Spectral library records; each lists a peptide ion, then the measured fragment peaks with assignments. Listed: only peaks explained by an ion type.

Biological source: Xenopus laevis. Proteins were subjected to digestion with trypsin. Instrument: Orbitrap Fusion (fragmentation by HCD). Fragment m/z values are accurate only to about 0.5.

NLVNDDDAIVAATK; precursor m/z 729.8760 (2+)
(200.14, 100) "a(2)"
(228.11, 53) "b(2)"
(1132.48, 50) "y(11)"
(327.15, 33) "b(3)"
(1133.49, 32) "y(11) iso1"
(1231.53, 28) "y(12)"
(886.42, 24) "y(9)-NH3"
(390.17, 22) "y(4)"
(489.24, 19) "y(5)"
(1112.51, 17) "a(11)"
(1018.45, 15) "y(10)"
(887.52, 14) "y(9)-NH3 iso1"
(903.49, 13) "y(9)"
(129.13, 10) "y(1)-H2O"
(319.16, 10) "y(3)"
(1115.47, 10) "y(11)-NH3"
(602.36, 9) "y(6)"
(248.09, 9) "y(2)"
Assignment confidence: near certain, 99%

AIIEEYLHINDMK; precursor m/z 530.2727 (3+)
(157.10, 100) "a(2)"
(646.33, 38) "y(10)^2+"
(185.11, 34) "b(2)"
(278.14, 32) "y(2)"
(757.27, 32) "y(6)"
(147.09, 23) "y(1)"
(136.13, 21) "imm. Y"
(129.11, 21) "y(1)-H2O"
(507.21, 19) "y(4)"
(637.29, 17) "y(10)-H2O^2+"
(702.94, 16) "y(11)^2+"
(620.34, 15) "y(5)"
(758.32, 13) "y(6) iso1"
(485.46, 11) "b(8)^2+"
(1033.43, 11) "y(8)"
(1162.51, 9) "y(9)"
(517.42, 9) "y(8)^2+"
(870.53, 8) "y(7)"
(379.31, 8) "y(6)^2+"
Assignment confidence: near certain, 99%

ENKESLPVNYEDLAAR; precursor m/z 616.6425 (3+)
(951.33, 100) "y(8)"
(674.26, 73) "y(6)"
(545.27, 73) "y(5)"
(136.17, 68) "imm. Y"
(430.28, 63) "y(4)"
(837.35, 55) "y(7)"
(952.32, 45) "y(8) iso1"
(701.40, 38) "b(6)"
(683.26, 32) "b(6)-H2O"
(317.25, 31) "y(3)"
(675.30, 29) "y(6) iso1"
(838.29, 29) "y(7) iso1"
(175.06, 28) "y(1)"
(372.24, 27) "b(3)"
(934.35, 24) "y(8)-NH3"
(244.10, 23) "b(2)"
(546.26, 22) "y(5) iso1"
(574.47, 20) "y(10)^2+"
(570.30, 19) "b(5)-H2O"
(560.18, 17) "a(5)"
(431.26, 17) "y(4) iso1"
(1050.51, 16) "y(9)"
Assignment confidence: near certain, 99%